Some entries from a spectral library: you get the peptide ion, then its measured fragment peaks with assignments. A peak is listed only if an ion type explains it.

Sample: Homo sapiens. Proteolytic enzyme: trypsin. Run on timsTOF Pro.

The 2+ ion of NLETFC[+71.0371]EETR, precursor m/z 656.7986
228.13 94 b2
357.18 79 b3
405.21 99 y3
534.25 263 y4
708.30 390 y5
855.37 440 y6
956.41 870 y7
1067.45 289 y8-H2O
1085.45 999 y8
Est. probability: 99%

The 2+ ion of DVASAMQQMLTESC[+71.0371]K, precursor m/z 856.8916
286.14 324 b3
321.16 148 y2
355.16 304 b4-H2O
373.17 145 b4
408.19 426 y3
426.20 736 b5-H2O
444.21 398 b5
537.23 426 y4
557.24 132 b6-H2O
575.25 335 b6
638.28 999 y5
703.31 169 b7
749.84 216 y13++
751.37 863 y6
882.40 491 y7
993.45 227 y8-NH3
1010.46 868 y8
1058.46 161 b10-NH3
1075.48 288 b10
1121.50 241 y9-NH3
1138.52 935 y9
1176.54 108 b11
1269.56 901 y10
1340.60 308 y11
1427.63 598 y12
Est. probability: 99%